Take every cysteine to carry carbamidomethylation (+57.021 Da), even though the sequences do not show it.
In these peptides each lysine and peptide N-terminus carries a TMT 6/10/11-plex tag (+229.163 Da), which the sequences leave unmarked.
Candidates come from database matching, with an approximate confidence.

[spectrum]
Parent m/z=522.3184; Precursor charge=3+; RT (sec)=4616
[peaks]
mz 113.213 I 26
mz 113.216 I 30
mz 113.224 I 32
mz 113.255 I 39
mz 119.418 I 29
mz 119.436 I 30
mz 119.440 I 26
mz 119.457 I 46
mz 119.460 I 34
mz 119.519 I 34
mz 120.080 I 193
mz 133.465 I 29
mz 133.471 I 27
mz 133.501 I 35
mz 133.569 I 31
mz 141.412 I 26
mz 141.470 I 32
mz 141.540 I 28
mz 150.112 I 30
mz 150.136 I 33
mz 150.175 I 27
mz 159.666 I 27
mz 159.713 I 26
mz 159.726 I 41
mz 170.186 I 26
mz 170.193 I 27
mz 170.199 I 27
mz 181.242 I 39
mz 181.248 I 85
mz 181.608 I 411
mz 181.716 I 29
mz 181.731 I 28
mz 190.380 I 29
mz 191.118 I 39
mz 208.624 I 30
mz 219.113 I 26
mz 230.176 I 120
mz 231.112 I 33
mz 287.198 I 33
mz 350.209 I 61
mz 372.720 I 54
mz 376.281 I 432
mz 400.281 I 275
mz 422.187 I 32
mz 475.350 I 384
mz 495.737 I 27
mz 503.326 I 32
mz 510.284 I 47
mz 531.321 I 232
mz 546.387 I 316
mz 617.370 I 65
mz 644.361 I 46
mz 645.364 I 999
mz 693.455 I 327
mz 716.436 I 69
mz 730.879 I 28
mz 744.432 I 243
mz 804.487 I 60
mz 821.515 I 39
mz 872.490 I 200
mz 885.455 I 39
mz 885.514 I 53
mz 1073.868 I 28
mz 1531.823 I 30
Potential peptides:
1. GLMNVQFAVK	0.99
Modifications: only the fixed ones | Explained intensity: 66% | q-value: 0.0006 | From protein: Carbamoyl phosphate synthase large chain (carB, P63737) | Position in protein: 824-833 | Taxon: Escherichia coli | Precursor neutral mass: 1563.933 Da | Residues the ladder does not order: none
Ion assignments:
| m/z | ion |
|---|---|
| 120.080 | imm(F) |
| 191.118 | FA-CO internal |
| 219.113 | FA internal |
| 287.198 | b(1) |
| 376.281 | y(1) |
| 400.281 | b(2) |
| 475.350 | y(2) |
| 503.326 | a(3) |
| 531.321 | b(3) |
| 546.387 | y(3) |
| 617.370 | a(4) |
| 645.364 | b(4) |
| 693.455 | y(4) |
| 716.436 | a(5) |
| 744.432 | b(5) |
| 804.487 | y(5)-NH3 |
| 821.515 | y(5) |
| 872.490 | b(6) |

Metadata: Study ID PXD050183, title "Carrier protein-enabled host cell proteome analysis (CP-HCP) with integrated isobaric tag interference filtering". Sample: Escherichia coli. Sample details: strain: DH5-alpha; material: cell lysate digest; medium: LB broth. The digestion used trypsin. Run on Orbitrap Fusion, fragmented with HCD.